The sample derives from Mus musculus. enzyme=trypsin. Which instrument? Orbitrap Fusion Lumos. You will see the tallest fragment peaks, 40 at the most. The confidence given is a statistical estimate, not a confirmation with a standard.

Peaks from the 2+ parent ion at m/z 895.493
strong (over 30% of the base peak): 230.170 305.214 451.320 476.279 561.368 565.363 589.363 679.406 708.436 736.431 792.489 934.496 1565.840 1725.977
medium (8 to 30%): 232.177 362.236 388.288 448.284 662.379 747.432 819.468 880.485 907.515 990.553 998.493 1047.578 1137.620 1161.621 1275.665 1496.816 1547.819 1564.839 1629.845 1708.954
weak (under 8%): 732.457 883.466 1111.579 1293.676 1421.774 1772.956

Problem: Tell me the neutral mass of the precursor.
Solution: Evaluating 2 × (m/z − 1.00728) gives 1788.971 Da.

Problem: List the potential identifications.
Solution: {"[TMTpro]-GNLFM[Oxidation]DINNK[TMTpro]": "secure, 99%"}

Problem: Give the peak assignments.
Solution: y1 451.320; y2 565.363; y3 679.406; y4 792.489; y5 907.515; b1 362.236; b2 476.279; b3 589.363; b4 736.431; b5 883.466; b6 998.493; b7 1111.579; y3-NH3 662.379; y6-CH4SO 990.553; y7-CH4SO 1137.620; b5-CH4SO 819.468; b6-CH4SO 934.496; b7-CH4SO 1047.578; b8-CH4SO 1161.621; b9-CH4SO 1275.665; a2 448.284; a3 561.368; a4 708.436; whole tag 305.214

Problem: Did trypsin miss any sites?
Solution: None were missed.

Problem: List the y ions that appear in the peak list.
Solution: y1, y2, y3, y4 and y5.